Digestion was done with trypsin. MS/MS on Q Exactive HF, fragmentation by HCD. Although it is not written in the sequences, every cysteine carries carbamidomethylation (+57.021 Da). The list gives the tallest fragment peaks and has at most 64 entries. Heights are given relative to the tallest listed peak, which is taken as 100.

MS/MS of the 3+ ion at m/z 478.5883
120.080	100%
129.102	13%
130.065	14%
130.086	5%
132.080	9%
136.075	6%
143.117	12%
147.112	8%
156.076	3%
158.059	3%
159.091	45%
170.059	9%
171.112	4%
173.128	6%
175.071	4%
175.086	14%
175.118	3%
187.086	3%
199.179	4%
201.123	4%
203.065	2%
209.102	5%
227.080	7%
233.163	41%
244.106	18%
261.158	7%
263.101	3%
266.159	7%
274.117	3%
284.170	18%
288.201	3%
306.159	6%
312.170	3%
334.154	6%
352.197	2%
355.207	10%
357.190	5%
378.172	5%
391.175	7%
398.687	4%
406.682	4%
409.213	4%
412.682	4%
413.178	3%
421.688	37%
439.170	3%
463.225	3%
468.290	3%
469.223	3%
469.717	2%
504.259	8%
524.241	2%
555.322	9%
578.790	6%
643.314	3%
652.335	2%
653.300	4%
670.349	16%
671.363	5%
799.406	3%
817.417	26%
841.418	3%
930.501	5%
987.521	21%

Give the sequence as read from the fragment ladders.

With m/z 478.5883 and charge 3+, the precursor has a neutral mass of 1432.743 Da.

Series: y; read from: C-terminus; start: water plus a proton (19.018):
y1 147.112: +128.094 = K
y2 284.170: +137.058 = H
y3 355.207: +71.037 = A
y4 468.290: +113.083 = L/I
y5 555.322: +87.032 = S
y6 670.349: +115.027 = D
y7 817.417: +147.068 = F
y8 930.501: +113.084 = L/I
y9 987.521: +57.020 = G
MH+ minus the last y ion: 446.23 = an unread stretch

Starting from a proton (1.007), the b series reads from the N-terminus:
b2 261.158: +260.151 = possibly F + L/I
b4 504.259: +243.101 = possibly D + Q, or E + N, or G + W

The complement of y 987.521 lies 186.08 from b 261.158: W

That gives <260.151>WGLFDSLAHK; these steps do not settle the rest. Each L may be isoleucine.

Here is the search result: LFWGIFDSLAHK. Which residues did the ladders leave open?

260.151 Da is LF, whose residues add up to 260.152.
The peptide's calculated mass is 1432.750 Da.

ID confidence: 0.99
Annotated peaks: imm(F) = 120.080, y1-H2O = 129.102, y1-NH3 = 130.086, GI-CO internal = 143.117, y1 = 147.112, imm(W) = 159.091, GI internal = 171.112, SL-CO internal = 173.128, DS-CO internal = 175.071, SL internal = 201.123, DS internal = 203.065, AH internal = 209.102, a2 = 233.163, WG internal = 244.106, b2 = 261.158, FD internal = 263.101, y2-H2O = 266.159, y2 = 284.170, FW-CO internal = 306.159, FW internal = 334.154, y3 = 355.207, WGI internal = 357.190, FWG internal = 391.175, y7++ = 409.213, y4 = 468.290, b4 = 504.259, y5 = 555.322, y10-NH3++ = 578.790, y6-H2O = 652.335, y6 = 670.349, y7-H2O = 799.406, y7 = 817.417, y8 = 930.501, y9 = 987.521